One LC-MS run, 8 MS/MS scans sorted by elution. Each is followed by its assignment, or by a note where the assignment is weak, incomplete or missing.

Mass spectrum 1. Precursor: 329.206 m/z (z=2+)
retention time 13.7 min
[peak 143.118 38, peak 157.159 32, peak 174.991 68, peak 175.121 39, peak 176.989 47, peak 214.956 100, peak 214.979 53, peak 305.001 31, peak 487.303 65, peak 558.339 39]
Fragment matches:
487.303  y5+
558.339  y6+
175.121  y1+
143.118  a2+
Assignment: VAGAIAR
Confidence: 0.80

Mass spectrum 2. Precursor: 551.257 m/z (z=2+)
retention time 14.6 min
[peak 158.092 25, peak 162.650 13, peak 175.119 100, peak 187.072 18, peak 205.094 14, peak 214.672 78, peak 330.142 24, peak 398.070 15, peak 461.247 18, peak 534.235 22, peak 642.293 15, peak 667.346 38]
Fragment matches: no assignments
Assignment: not identified

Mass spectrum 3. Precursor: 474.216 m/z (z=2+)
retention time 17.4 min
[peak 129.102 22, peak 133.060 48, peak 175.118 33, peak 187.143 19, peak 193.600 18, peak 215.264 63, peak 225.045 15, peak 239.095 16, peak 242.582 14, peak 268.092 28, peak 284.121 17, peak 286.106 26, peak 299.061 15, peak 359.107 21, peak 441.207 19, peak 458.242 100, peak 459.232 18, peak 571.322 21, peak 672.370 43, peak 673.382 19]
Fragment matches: no assignments
Assignment: unassigned

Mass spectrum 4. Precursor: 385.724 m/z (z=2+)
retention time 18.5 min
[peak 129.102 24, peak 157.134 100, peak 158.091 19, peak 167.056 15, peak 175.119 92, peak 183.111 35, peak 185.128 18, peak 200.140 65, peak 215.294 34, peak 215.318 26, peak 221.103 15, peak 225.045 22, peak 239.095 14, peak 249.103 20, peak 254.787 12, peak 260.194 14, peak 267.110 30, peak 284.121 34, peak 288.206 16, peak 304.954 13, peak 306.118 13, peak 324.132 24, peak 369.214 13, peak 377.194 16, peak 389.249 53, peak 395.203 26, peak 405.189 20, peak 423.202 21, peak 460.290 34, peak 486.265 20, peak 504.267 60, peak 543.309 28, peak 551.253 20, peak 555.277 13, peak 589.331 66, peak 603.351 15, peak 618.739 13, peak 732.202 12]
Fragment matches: no assignments
Assignment: no peptide assigned

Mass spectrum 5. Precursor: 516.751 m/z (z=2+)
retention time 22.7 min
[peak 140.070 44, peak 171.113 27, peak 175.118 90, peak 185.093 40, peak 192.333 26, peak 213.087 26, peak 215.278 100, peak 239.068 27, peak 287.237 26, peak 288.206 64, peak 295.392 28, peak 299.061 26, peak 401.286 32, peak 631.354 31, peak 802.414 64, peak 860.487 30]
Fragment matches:
175.118  y1+
288.206  y2+
802.414  y7+
401.286  y3+
213.087  b2-H2O+
Assignment: ETGDDNLLR
Confidence: 0.80

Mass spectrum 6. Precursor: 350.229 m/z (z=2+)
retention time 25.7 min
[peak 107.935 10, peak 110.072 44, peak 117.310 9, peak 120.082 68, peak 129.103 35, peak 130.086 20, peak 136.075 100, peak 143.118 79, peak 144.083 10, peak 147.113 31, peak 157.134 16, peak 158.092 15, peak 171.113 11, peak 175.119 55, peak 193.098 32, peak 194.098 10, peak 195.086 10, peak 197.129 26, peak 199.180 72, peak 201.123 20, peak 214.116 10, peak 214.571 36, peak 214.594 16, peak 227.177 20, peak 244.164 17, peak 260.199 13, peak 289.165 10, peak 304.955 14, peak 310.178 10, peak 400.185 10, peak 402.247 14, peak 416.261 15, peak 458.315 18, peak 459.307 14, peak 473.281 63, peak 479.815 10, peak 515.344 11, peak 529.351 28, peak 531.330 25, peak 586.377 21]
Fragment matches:
199.180  a2+
473.281  y5+
175.119  y1+
586.377  y6+
227.177  b2+
158.092  y1-NH3+
402.247  y4+
289.165  y3+
Assignment: LLALGGR
Confidence: 0.40
Runners-up: ILALGGR, probability 0.40

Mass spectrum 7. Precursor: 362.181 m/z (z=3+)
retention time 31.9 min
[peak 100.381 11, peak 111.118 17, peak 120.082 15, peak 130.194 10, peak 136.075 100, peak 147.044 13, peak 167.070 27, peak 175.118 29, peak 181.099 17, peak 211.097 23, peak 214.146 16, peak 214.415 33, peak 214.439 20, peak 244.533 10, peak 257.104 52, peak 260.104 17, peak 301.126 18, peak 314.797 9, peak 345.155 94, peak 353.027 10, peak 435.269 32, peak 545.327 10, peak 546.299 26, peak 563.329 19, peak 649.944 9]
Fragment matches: no assignments
Assignment: no reliable match

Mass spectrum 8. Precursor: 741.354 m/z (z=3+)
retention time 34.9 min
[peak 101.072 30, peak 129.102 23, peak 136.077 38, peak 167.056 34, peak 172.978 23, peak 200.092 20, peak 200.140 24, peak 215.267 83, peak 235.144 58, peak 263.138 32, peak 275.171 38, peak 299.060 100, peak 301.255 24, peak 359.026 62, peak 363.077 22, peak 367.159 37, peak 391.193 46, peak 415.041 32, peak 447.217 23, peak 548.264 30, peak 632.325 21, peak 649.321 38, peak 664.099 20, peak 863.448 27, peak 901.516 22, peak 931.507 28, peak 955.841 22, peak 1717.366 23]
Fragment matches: no assignments
Assignment: no peptide assigned

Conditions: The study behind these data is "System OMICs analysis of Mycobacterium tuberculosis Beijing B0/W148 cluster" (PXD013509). Source organism: Mycobacterium tuberculosis. Cells grown statically in Middlebrook 7H9 with OADC, bead-beating lysis, SDS/DTT, 1D SDS-PAGE, in-gel trypsin digestion (fractionated or total load), C18 cleanup; nano-LC C18 with Q Exactive HF, data-dependent top-25 HCD. Sample conditions: material: cells; medium: Middlebrook 7H9 with OADC; extract: whole-cell lysate, in-gel trypsin digest. Proteolysis was carried out with trypsin.